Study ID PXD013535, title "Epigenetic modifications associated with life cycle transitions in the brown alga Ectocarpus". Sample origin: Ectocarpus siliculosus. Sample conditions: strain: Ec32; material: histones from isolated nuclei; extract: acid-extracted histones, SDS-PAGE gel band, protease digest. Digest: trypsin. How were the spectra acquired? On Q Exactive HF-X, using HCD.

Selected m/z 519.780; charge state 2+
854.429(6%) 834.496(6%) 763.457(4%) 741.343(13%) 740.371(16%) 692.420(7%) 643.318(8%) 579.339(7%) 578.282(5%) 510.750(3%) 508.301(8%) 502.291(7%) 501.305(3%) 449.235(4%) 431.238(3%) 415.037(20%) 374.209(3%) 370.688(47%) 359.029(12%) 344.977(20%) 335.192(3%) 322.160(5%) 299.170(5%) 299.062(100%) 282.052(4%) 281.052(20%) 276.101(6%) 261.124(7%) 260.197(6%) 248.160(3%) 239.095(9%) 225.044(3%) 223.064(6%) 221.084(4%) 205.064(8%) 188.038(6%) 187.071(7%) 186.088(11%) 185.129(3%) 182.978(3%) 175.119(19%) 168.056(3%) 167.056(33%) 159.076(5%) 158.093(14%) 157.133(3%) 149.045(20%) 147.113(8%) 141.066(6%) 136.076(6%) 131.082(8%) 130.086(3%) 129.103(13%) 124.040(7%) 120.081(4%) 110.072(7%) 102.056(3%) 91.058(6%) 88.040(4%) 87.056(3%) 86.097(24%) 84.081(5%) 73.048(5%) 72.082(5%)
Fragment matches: Imm-V at 72.082, Imm-L/I at 86.097, Imm-H at 110.072, b2-CH4SO at 141.066, y1-NH3 at 158.093, y1 at 175.119, b2 at 205.064, b3 at 276.101, y4 at 508.301, y5 at 579.339, y6 at 692.420, y7 at 763.457, y8 at 834.496
Interpretation: GM(ox)AALAPHVR
Match confidence: very strong, 99%
Close rivals: none close
Elemental formula: C44H75N15O12S; Theoretical neutral mass: 1037.5440 Da; Explained intensity: 19%; Taxon: Ectocarpus siliculosus; Precursor neutral mass: 1037.545 Da; Order taken from the database: G1-M2, P7-V9